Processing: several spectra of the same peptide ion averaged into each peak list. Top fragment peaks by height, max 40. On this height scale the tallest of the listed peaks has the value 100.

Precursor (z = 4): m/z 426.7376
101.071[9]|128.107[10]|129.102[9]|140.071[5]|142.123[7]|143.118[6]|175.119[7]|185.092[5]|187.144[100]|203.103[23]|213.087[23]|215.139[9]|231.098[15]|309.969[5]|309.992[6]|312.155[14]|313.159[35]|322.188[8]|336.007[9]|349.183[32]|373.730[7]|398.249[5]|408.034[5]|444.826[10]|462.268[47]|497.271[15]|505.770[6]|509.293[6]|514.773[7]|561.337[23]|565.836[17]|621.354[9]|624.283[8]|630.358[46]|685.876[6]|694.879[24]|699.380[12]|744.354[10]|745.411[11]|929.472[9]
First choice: TITEEIRDGKVISSR
Assignment confidence: very strong
Modified residues: none; Calculated monoisotopic mass: 1702.9214 Da; Intensity explained: 66%; Backbone bonds with an ion: 10 of 14
What each peak is:
- y1, 175.119
- a2, 187.144
- int(TE-CO), 203.103
- int(TE-H2O), 213.087
- b2, 215.139
- int(TE), 231.098
- y3, 349.183
- y7++, 373.730
- y4, 462.268
- y13+++, 497.271
- y9++, 509.293
- y5, 561.337
- y10++, 565.836
- y11-H2O++, 621.354
- y11++, 630.358
- y12-H2O++, 685.876
- y12++, 694.879

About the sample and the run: Sample species: Homo sapiens. Acquired with HCD fragmentation.